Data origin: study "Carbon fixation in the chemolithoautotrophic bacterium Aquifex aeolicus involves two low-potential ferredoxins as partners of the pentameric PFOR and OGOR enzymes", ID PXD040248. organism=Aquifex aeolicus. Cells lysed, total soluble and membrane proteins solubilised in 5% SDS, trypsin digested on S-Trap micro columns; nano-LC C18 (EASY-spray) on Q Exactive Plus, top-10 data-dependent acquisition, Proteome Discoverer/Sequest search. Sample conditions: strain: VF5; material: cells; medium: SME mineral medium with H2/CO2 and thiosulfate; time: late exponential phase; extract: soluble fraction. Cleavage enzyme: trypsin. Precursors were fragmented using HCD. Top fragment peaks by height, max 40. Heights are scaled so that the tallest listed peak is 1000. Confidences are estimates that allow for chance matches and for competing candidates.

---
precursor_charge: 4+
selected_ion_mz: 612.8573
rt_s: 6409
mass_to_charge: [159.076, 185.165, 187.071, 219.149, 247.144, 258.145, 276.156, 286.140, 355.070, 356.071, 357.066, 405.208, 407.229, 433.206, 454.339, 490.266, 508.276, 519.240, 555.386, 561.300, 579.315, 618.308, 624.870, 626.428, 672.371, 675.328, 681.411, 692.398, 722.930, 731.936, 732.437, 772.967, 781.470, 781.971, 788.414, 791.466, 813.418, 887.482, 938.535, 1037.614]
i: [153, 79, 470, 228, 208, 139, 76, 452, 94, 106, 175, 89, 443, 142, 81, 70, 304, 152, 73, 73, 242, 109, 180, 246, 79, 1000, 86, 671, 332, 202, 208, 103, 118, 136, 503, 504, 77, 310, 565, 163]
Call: KVIITAPAKNPDITVVLGVNEEK
Confidence: confident
Also possible: none found
Modified residues: none; Monoisotopic mass: 2447.3999 Da; Bond coverage: 12 of 22; Protein: Glyceraldehyde-3-phosphate dehydrogenase (gap, O67161); Location: 116-138
Fragment matches:
276.156 y2
519.240 y4
618.308 y5
675.328 y6
788.414 y7
887.482 y8
454.339 b4
555.386 b5
626.428 b6
624.870 b12 2+
681.411 b13 2+
731.936 b14 2+
781.470 b15 2+
258.145 y2-H2O
722.930 b14-H2O 2+
732.437 b14 2+ isotope
781.971 b15 2+ isotope